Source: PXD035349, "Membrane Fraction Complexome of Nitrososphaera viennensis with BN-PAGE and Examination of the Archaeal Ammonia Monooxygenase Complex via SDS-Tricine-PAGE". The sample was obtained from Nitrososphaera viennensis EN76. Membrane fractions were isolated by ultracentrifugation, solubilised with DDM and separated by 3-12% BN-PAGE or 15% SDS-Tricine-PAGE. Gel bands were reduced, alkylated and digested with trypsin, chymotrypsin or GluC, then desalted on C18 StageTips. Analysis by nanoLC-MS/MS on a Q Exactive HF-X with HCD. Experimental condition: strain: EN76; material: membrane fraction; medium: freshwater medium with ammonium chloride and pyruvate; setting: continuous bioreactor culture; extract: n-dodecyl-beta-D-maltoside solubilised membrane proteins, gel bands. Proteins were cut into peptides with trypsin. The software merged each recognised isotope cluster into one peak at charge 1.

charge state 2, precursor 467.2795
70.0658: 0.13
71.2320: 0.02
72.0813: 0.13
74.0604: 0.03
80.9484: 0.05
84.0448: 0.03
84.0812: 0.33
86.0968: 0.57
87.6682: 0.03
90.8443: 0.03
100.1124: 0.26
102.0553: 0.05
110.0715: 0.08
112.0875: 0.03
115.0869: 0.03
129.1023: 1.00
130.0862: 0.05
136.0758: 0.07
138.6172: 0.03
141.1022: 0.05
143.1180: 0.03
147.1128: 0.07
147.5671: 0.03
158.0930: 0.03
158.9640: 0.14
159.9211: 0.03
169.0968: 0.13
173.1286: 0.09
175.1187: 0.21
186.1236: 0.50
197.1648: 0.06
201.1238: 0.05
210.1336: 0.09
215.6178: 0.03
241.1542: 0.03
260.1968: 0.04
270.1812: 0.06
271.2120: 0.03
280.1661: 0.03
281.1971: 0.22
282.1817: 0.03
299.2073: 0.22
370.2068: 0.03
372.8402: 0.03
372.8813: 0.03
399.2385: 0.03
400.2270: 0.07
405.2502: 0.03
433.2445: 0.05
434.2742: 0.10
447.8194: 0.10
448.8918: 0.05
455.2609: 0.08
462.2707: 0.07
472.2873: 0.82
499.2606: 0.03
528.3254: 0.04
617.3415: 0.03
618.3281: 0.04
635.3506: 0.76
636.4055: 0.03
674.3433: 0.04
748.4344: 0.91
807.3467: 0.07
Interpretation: GKLYPTVR
How sure: almost certain
Modifications: none
Elemental formula: C43H72N12O11
Calculated monoisotopic mass: 932.5444 Da
Mass error: +0.1 ppm
Share of listed intensity explained: 66%
Bond coverage: 5 of 7
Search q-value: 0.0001
Protein match: Large ribosomal subunit protein uL2 (rpl2p, A0A060HNR3)
Measured neutral mass: 932.544 Da
Residues the ladder does not order: G1-K2, T6-V7
Explained peaks: {"P immonium": 70.0658, "V immonium": 72.0813, "T immonium": 74.0604, "K-NH3 immonium": 84.0812, "L/I immonium": 86.0968, "R-NH3 immonium": 112.0875, "Y immonium": 136.0758, "y1-NH3+": 158.0930, "b2-NH3+": 169.0968, "int. TV-CO": 173.1286, "y1+": 175.1187, "b2+": 186.1236, "int. TV": 201.1238, "a3+": 271.2120, "b5++": 280.1661, "b3-H2O+": 281.1971, "b3-NH3+": 282.1817, "b3+": 299.2073, "int. KLY": 405.2502, "a4+": 434.2742, "y4-NH3+": 455.2609, "b4+": 462.2707, "y4+": 472.2873, "y5-H2O+": 617.3415, "y5-NH3+": 618.3281, "y5+": 635.3506, "y6+": 748.4344}